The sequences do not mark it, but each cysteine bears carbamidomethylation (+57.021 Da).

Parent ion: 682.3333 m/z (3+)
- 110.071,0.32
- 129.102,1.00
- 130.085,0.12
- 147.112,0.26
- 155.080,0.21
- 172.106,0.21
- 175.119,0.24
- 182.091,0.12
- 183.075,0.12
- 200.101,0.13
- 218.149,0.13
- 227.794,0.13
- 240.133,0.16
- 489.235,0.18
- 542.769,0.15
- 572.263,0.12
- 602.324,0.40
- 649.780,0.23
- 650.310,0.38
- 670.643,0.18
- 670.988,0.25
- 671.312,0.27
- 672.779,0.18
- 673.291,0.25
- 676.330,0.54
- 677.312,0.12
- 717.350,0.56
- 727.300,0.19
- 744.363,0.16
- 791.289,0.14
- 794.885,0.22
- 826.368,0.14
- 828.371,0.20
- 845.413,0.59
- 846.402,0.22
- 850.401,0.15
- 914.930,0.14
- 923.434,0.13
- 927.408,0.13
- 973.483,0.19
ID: QAEQTKEEQKQDLNAER
Assignment confidence: 0.99
Next best: nothing close
Modified residues: none
Matched intensity: 50%
Observed mass: 2043.978 Da
Identified fragments:
mz,ion
175.119,y1
489.235,y4
602.324,y5
717.350,y6
845.413,y7
973.483,y8
744.363,y12^2
794.885,y13^2
923.434,y15^2
200.101,b2
828.371,y7-NH3
542.769,y9-NH3^2
671.312,y11-H2O^2
850.401,y14-NH3^2
914.930,y15-NH3^2
182.091,b2-H2O
183.075,b2-NH3
927.408,b8-NH3
172.106,a2
676.330,prec-H2O^3

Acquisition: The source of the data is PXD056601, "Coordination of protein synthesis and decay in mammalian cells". Sample from Mus musculus. The proteins underwent trypsin digestion. These are HCD spectra acquired on Orbitrap Exploris 480.